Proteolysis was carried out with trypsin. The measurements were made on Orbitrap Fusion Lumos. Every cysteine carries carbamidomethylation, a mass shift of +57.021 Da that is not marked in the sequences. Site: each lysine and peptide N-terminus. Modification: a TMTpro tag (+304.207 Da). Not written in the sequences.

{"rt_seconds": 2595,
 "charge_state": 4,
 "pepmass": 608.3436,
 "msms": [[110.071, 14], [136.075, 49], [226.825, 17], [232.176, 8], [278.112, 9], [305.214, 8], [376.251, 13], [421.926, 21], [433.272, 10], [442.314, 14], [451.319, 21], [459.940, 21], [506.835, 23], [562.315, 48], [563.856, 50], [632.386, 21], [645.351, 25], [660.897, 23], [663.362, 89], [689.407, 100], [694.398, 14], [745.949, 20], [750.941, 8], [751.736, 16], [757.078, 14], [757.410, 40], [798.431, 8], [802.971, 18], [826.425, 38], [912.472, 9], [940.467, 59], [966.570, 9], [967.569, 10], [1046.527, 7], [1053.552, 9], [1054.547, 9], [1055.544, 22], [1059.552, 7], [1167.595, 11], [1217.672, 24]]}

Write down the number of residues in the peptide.
Peptide length = 14 residues.

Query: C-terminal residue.
K = lysine.

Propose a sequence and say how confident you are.
AGETYNIGGHNEKK
Confidence in the match: very strong
Other candidates: n/a

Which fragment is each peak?
| m/z | ion |
|---|---|
| 110.07 | H immonium |
| 136.08 | Y immonium |
| 278.11 | YN internal |
| 305.21 | intact tag |
| 376.25 | b1 |
| 421.93 | y5+++ |
| 433.27 | b2 |
| 442.31 | y2++ |
| 451.32 | y1 |
| 459.94 | y7+++ |
| 506.84 | y3++ |
| 562.32 | b3 |
| 563.86 | y4++ |
| 632.39 | y5++ |
| 645.35 | b4-H2O |
| 660.90 | y6++ |
| 663.36 | b4 |
| 689.41 | y7++ |
| 745.95 | y8++ |
| 798.43 | a5 |
| 802.97 | y9++ |
| 826.43 | b5 |
| 912.47 | a6 |
| 940.47 | b6 |
| 1053.55 | b7 |
| 1054.55 | b7 13C |
| 1167.60 | b9 |

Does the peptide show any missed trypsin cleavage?
The missed-cleavage count is 1, with no cut after K13.